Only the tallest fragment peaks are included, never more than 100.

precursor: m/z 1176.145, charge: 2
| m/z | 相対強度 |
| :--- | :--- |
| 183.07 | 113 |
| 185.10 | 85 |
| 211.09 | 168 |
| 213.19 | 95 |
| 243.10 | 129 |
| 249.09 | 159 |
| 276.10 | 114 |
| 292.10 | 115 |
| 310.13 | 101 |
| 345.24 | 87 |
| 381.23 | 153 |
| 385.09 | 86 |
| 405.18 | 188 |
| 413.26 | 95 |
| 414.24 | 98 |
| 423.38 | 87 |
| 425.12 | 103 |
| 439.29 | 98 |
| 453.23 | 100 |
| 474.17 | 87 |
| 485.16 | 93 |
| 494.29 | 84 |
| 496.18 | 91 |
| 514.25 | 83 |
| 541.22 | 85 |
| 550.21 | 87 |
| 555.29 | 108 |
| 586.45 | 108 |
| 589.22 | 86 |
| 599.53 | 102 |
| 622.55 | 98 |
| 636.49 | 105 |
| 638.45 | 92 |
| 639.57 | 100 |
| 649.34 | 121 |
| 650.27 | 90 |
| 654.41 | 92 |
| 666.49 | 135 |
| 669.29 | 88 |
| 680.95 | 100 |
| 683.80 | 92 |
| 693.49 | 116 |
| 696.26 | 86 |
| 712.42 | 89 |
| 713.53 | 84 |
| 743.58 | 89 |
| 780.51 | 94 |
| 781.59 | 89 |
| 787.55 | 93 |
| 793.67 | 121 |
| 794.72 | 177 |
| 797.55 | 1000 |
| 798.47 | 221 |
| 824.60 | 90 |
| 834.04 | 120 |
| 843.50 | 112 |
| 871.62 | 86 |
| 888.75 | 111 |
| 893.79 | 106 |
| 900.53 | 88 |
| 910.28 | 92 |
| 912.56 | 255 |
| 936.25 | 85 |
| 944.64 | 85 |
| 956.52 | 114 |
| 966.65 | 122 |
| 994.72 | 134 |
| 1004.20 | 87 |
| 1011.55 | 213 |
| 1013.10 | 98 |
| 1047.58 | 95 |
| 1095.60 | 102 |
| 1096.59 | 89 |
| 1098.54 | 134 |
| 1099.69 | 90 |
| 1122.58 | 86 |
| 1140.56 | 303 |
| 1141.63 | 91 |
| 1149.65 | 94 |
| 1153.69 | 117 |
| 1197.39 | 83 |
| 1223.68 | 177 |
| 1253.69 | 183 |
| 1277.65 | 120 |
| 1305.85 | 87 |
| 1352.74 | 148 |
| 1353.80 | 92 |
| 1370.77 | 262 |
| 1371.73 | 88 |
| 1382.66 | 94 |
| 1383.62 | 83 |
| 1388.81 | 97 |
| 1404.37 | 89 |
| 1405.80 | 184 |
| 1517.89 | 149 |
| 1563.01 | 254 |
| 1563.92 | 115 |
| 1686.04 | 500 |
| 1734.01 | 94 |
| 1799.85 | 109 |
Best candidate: LYQFNPAFFQTTVTAQILLK(+8)
Probability correct: 99%
Formula: C107[13C]6H171N23[15N]2O29
Theoretical neutral mass: 2350.2817 Da
Intensity explained: 25%
Cleavages seen: 14 of 19
Source protein: Eukaryotic translation initiation factor 3 subunit K (EIF3K, Q9UBQ5)
Protein's organism: Homo sapiens
Order not shown by the fragments: L1-Q3, P6-A7, L18-K20
Explained peaks: a_2 249.09; y_3 381.23; b_3 405.18; y_4 494.29; y_5 622.55; b_5-NH3 649.34; b_5 666.49; y_6 693.49; y_7 794.72; y_15 2+ 843.50; y_8 893.79; y_16 2+ 900.53; y_9 994.72; y_10 1095.60; y_10 13C 1096.59; y_11 1223.68; y_12 1370.77; y_12 13C 1371.73; y_13 1517.89; y_15 1686.04; y_16 1799.85

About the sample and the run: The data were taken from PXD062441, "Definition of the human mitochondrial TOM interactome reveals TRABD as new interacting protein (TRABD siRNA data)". The sample analysed here came from Homo sapiens. Conditions of this sample: strain: HEK293 Flp-In T-REx; material: whole cell lysate; medium: SILAC DMEM high glucose with 10% dialyzed FBS; time: 72 h after siRNA transfection; silac mix: TRABD siRNA versus non-targeting siRNA. Proteolytic enzyme: trypsin. The fragmentation method was HCD, and the measurements were made on Orbitrap Ascend. Fragment masses are of low resolution, good to about 0.5 m/z.